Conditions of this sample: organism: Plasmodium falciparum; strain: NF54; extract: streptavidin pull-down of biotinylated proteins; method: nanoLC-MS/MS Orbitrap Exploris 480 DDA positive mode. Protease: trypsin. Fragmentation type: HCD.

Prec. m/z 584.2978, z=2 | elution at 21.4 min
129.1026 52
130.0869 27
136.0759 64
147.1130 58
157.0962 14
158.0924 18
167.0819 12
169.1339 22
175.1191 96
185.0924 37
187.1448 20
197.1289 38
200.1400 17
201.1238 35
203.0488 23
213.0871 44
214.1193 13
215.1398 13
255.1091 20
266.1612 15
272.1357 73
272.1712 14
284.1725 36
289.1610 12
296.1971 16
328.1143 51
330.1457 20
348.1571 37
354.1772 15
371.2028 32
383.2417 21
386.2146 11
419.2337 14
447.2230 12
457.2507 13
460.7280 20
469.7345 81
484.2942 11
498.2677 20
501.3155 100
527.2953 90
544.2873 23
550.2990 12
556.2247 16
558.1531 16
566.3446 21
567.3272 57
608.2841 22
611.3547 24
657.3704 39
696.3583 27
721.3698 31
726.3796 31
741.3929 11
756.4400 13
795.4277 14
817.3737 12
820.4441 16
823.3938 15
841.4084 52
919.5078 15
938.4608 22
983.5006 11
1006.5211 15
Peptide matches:
  PSYVLSGAAM(+15.99)R [firm, 99%]
Mods: oxidation on M10
Molecular formula: C50H82N14O16S
Intensity explained: 27%
Bonds covered: 5 of 10
Labelled peaks:
175.12	y1
608.28	y6
721.37	y7
820.44	y8
983.50	y9
185.09	b2
348.16	b3
447.22	b4
158.09	y1-NH3
457.25	y5-CH4SO
544.29	y6-CH4SO
657.37	y7-CH4SO
756.44	y8-CH4SO
919.51	y9-CH4SO
167.08	b2-H2O
330.15	b3-H2O
157.10	a2
419.23	a4
136.08	imm Y